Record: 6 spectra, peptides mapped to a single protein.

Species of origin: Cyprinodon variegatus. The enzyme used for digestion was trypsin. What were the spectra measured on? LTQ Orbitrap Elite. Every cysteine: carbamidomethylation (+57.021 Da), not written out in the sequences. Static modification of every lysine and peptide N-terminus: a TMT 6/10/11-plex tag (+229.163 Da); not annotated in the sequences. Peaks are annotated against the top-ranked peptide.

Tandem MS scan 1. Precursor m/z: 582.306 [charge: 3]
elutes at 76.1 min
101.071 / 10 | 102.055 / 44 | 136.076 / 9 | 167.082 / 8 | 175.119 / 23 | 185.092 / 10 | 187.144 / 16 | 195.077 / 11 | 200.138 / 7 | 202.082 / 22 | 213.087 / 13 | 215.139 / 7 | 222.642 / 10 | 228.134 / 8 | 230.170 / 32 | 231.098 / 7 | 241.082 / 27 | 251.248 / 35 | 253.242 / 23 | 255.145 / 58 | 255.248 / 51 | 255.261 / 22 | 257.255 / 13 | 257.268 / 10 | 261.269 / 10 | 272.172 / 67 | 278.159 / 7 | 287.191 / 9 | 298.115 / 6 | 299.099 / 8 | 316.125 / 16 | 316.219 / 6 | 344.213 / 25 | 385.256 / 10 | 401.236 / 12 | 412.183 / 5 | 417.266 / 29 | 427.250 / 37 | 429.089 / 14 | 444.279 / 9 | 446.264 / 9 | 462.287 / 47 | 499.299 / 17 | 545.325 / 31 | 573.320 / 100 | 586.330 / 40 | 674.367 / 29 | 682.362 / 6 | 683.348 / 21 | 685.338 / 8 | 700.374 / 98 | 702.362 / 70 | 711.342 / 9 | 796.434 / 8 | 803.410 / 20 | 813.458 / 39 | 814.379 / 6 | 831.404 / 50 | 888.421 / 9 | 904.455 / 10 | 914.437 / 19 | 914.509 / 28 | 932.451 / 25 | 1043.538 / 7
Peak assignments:
| m/z | ion |
|---|---|
| 175.119 | y1 +R |
| 272.172 | y2 +P |
| 385.256 | y3 +I |
| 499.299 | y4 +N |
| 586.330 | y5 +S |
| 700.374 | y6 +N |
| 813.458 | y7 +L |
| 914.509 | y8 +T |
| 287.191 | b1 +G |
| 344.213 | b2 +G |
| 573.320 | b4 +TQ |
| 702.362 | b5 +E |
| 831.404 | b6 +E |
| 932.451 | b7 +T |
| 255.145 | y2-NH3 |
| 682.362 | y6-H2O |
| 683.348 | y6-NH3 |
| 796.434 | y7-NH3 |
| 427.250 | b3-H2O |
| 685.338 | b5-NH3 |
| 814.379 | b6-NH3 |
| 914.437 | b7-H2O |
| 316.219 | a2 |
| 417.266 | a3 |
| 545.325 | a4 |
| 674.367 | a5 |
| 803.410 | a6 |
| 904.455 | a7 |
| 187.144 | TL-CO internal |
| 200.138 | LN-CO internal |
| 202.082 | NS internal |
| 213.087 | ET-H2O internal |
| 215.139 | TL internal |
| 228.134 | LN internal |
| 231.098 | ET internal |
| 298.115 | NSN-H2O internal |
| 316.125 | NSN internal |
| 101.071 | Q immonium |
| 102.055 | E immonium |
| 230.170 | whole tag |
Call: GGTQEETLNSNIPR (confidence 0.99)

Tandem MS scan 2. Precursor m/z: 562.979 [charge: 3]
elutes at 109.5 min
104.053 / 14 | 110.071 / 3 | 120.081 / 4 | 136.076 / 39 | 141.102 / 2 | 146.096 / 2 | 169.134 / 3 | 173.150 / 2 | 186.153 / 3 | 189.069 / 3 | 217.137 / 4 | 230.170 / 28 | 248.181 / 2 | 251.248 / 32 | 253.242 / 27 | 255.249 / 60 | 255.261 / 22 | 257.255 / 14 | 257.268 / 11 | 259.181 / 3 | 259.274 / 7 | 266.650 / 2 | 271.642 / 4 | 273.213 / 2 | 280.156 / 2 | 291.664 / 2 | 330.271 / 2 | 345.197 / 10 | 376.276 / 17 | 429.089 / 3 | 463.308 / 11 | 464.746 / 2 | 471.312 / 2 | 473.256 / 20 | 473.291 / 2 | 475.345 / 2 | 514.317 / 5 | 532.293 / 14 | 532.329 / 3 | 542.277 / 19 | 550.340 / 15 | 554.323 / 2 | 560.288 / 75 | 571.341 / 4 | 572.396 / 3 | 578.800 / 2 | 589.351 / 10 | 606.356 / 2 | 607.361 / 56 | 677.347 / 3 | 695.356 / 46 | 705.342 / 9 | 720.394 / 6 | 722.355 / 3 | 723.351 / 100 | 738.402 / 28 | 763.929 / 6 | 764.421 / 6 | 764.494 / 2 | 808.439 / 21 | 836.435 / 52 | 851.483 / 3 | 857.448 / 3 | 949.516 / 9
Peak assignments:
| m/z | ion |
|---|---|
| 376.276 | y1 +K |
| 463.308 | y2 +S |
| 550.340 | y3 +S |
| 607.361 | y4 +G |
| 738.402 | y5 +M |
| 851.483 | y6 +I |
| 345.197 | b1 +D |
| 473.256 | b2 +Q |
| 560.288 | b3 +S |
| 723.351 | b4 +Y |
| 836.435 | b5 +L |
| 949.516 | b6 +I |
| 532.329 | y3-H2O |
| 589.351 | y4-H2O |
| 720.394 | y5-H2O |
| 542.277 | b3-H2O |
| 705.342 | b4-H2O |
| 532.293 | a3 |
| 695.356 | a4 |
| 808.439 | a5 |
| 189.069 | MG internal |
| 104.053 | M immonium |
| 136.076 | Y immonium |
| 230.170 | whole tag |
Call: DQSYLIMGSSK (confidence 0.99)

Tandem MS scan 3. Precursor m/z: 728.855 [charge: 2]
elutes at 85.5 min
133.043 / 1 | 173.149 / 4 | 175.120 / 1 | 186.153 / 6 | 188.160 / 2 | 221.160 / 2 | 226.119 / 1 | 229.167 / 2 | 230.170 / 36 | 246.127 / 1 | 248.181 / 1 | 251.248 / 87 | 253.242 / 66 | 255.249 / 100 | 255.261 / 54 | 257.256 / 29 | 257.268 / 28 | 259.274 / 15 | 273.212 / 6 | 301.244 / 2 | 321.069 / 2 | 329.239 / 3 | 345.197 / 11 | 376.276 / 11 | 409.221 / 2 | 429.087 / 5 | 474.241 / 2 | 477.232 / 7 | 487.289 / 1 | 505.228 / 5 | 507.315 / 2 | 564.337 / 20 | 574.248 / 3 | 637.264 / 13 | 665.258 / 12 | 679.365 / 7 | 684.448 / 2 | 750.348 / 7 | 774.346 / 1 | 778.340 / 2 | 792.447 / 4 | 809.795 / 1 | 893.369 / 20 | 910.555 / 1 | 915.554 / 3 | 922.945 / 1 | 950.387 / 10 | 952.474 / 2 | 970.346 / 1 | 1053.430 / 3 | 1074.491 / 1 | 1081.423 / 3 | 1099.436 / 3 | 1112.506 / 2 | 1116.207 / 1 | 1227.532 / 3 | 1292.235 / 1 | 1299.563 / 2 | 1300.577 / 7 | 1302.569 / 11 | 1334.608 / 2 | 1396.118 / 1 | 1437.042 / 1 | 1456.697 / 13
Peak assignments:
| m/z | ion |
|---|---|
| 376.276 | y1 +K |
| 507.315 | y2 +M |
| 564.337 | y3 +G |
| 679.365 | y4 +D |
| 792.447 | y5 +L |
| 952.474 | y6 +C |
| 1112.506 | y7 +C |
| 345.197 | b1 +D |
| 505.228 | b2 +C |
| 665.258 | b3 +C |
| 778.340 | b4 +L |
| 893.369 | b5 +D |
| 950.387 | b6 +G |
| 1081.423 | b7 +M |
| 477.232 | a2 |
| 637.264 | a3 |
| 750.348 | a4 |
| 1053.430 | a7 |
| 1456.697 | prec |
| 133.043 | C(cam) immonium |
| 230.170 | whole tag |
Call: DCCLDGMK (confidence 0.99)

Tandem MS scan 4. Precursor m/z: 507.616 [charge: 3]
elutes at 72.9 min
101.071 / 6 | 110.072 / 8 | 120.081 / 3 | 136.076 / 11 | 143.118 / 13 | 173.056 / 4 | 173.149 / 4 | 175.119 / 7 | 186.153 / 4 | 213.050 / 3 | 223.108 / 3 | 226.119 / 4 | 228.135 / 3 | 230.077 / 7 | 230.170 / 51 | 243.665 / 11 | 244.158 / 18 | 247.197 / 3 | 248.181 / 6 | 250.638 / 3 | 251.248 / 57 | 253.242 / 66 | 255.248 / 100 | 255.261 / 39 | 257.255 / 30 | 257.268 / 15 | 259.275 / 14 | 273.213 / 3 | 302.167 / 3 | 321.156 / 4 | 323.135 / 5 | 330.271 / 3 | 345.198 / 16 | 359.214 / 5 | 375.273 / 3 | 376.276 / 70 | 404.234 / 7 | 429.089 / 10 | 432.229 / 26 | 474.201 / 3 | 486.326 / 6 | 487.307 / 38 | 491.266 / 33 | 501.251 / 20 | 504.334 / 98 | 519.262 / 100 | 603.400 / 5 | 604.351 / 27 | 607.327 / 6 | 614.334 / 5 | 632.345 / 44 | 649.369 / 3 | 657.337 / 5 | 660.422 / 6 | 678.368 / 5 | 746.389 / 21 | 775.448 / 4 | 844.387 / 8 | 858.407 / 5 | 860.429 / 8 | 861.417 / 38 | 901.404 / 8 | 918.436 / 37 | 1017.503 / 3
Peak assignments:
| m/z | ion |
|---|---|
| 376.276 | y1 +K |
| 504.334 | y2 +Q |
| 603.400 | y3 +V |
| 660.422 | y4 +G |
| 775.448 | y5 +D |
| 345.198 | b1 +D |
| 432.229 | b2 +S |
| 519.262 | b3 +S |
| 632.345 | b4 +L |
| 746.389 | b5 +N |
| 861.417 | b6 +D |
| 918.436 | b7 +G |
| 1017.503 | b8 +V |
| 486.326 | y2-H2O |
| 487.307 | y2-NH3 |
| 244.158 | y2-NH3++ |
| 501.251 | b3-H2O |
| 614.334 | b4-H2O |
| 844.387 | b6-NH3 |
| 901.404 | b7-NH3 |
| 404.234 | a2 |
| 491.266 | a3 |
| 604.351 | a4 |
| 173.056 | DG internal |
| 228.135 | LN internal |
| 230.077 | ND internal |
| 101.071 | Q immonium |
| 230.170 | whole tag |
Call: DSSLNDGVQK (confidence 0.99)

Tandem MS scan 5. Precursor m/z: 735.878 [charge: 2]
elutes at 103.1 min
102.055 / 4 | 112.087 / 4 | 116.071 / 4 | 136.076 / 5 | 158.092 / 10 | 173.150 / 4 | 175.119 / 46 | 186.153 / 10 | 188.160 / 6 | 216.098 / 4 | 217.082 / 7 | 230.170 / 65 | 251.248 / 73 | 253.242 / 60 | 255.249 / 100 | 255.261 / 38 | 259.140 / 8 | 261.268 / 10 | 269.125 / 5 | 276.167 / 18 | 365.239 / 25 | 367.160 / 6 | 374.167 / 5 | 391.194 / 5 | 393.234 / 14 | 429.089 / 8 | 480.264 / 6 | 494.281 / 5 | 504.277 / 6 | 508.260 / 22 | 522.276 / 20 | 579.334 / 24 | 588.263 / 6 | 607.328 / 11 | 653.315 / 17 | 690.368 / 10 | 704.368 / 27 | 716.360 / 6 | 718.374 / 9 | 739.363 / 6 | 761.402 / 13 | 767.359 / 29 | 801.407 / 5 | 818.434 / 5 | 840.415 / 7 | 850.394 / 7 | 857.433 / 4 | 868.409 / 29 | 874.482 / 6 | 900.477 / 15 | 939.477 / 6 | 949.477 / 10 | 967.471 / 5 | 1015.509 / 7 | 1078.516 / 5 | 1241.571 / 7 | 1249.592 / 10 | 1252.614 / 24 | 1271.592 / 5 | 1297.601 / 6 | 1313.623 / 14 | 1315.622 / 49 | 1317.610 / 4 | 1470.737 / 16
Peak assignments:
| m/z | ion |
|---|---|
| 175.119 | y1 +R |
| 391.194 | y3 +SE |
| 504.277 | y4 +L |
| 818.434 | y7 +NTV |
| 949.477 | y8 +M |
| 1078.516 | y9 +E |
| 393.234 | b1 +Y |
| 522.276 | b2 +E |
| 653.315 | b3 +M |
| 767.359 | b4 +N |
| 868.409 | b5 +T |
| 967.471 | b6 +V |
| 158.092 | y1-NH3 |
| 374.167 | y3-NH3 |
| 801.407 | y7-NH3 |
| 850.394 | b5-H2O |
| 365.239 | a1 |
| 494.281 | a2 |
| 739.363 | a4 |
| 840.415 | a5 |
| 939.477 | a6 |
| 1470.737 | prec |
| 102.055 | E immonium |
| 112.087 | R-NH3 immonium |
| 136.076 | Y immonium |
| 230.170 | whole tag |
Call: YEMNTVLSER (confidence 0.99)

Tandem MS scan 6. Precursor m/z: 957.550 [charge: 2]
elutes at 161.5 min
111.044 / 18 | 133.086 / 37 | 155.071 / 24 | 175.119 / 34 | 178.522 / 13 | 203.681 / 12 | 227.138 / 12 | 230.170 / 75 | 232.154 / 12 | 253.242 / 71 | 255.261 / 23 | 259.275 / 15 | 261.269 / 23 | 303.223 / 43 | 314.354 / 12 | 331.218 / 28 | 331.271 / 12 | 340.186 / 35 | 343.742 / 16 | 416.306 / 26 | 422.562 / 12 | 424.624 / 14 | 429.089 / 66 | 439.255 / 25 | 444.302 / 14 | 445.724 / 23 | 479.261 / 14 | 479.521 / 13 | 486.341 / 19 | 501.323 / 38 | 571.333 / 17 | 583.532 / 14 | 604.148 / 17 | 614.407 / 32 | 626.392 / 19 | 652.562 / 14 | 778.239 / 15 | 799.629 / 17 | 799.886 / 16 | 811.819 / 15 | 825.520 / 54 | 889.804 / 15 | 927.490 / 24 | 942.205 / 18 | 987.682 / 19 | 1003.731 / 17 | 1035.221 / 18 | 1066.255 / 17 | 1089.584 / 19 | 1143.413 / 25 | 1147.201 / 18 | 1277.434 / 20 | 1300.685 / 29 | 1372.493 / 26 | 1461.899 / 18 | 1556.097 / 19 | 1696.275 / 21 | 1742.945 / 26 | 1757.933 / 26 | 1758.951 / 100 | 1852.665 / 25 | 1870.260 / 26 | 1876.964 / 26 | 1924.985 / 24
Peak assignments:
| m/z | ion |
|---|---|
| 175.119 | y1 +R |
| 486.341 | y4 +VIV |
| 825.520 | y7 +PLE |
| 1300.685 | y11 |
| 331.218 | b1 +T |
| 444.302 | b2 +L |
| 501.323 | b3 +G |
| 614.407 | b4 +I |
| 1089.584 | b8 |
| 303.223 | a1 |
| 416.306 | a2 |
| 340.186 | EPL internal |
| 439.255 | PLEV internal |
| 230.170 | whole tag |
Call: TLGICVSEPLEVIVR (confidence 0.99)

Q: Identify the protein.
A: Complement C3-like (A0A3Q2EAS2).